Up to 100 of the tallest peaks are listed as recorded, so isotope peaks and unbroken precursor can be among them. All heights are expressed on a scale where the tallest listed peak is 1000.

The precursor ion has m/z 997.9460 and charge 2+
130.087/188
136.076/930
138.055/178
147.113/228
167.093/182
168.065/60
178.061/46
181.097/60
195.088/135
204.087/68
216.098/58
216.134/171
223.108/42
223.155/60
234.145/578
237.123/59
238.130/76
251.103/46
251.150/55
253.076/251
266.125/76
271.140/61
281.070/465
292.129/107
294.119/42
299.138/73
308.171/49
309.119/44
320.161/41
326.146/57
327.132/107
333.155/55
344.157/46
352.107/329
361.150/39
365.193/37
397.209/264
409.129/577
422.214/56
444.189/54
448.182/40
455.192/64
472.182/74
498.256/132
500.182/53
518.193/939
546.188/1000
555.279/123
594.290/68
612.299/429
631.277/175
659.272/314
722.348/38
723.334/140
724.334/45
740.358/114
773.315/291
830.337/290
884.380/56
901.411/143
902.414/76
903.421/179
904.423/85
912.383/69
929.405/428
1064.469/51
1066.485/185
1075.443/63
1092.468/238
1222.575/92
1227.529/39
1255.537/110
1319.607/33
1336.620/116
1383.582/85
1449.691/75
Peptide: C[+39.9949]HAGHLNGVYYQGGTYSK 0.75
Marked peaks:
| m/z | ion |
|---|---|
| 147.113 | y1 |
| 234.145 | y2 |
| 397.209 | y3 |
| 498.256 | y4 |
| 555.279 | y5 |
| 612.299 | y6 |
| 740.358 | y7 |
| 903.421 | y8 |
| 1066.485 | y9 |
| 1222.575 | y11 |
| 1336.620 | y12 |
| 1449.691 | y13 |
| 281.070 | b2 |
| 352.107 | b3 |
| 409.129 | b4 |
| 546.188 | b5 |
| 659.272 | b6 |
| 773.315 | b7 |
| 830.337 | b8 |
| 929.405 | b9 |
| 1092.468 | b10 |
| 1255.537 | b11 |
| 1383.582 | b12 |
| 130.087 | y1-NH3 |
| 216.134 | y2-H2O |
| 594.290 | y6-H2O |
| 722.348 | y7-H2O |
| 723.334 | y7-NH3 |
| 912.383 | b9-NH3 |
| 1075.443 | b10-NH3 |
| 253.076 | a2 |
| 518.193 | a5 |
| 631.277 | a6 |
| 901.411 | a9 |
| 1064.469 | a10 |
| 1227.529 | a11 |
| 167.093 | internal-GH-CO |
| 195.088 | internal-GH |
| 216.098 | internal-GGT |
| 223.108 | internal-YS-CO |
| 223.155 | internal-HL-CO |
| 251.103 | internal-YS |
| 251.150 | internal-HL |
| 266.125 | internal-HAG |
| 271.140 | internal-NGV |
| 292.129 | internal-YQ |
| 299.138 | internal-YY-CO |
| 308.171 | internal-GHL |
| 320.161 | internal-GVY |
| 327.132 | internal-YY |
| 344.157 | internal-QGGT |
| 365.193 | internal-HLN |
| 422.214 | internal-GHLN |
| 455.192 | internal-YYQ |
| 136.076 | imm. Y |
| 724.334 | y7-NH3 M+1 |
| 902.414 | a9 M+1 |
| 904.423 | y8 M+1 |

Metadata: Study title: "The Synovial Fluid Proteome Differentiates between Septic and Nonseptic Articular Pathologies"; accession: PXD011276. The sample is from Equus caballus. Sample details: material: synovial fluid; health: osteoarthritis; extract: ProteoMiner low-abundance protein enrichment, on-bead tryptic digest. Peptides were produced with trypsin as the protease. The instrument used was Q Exactive.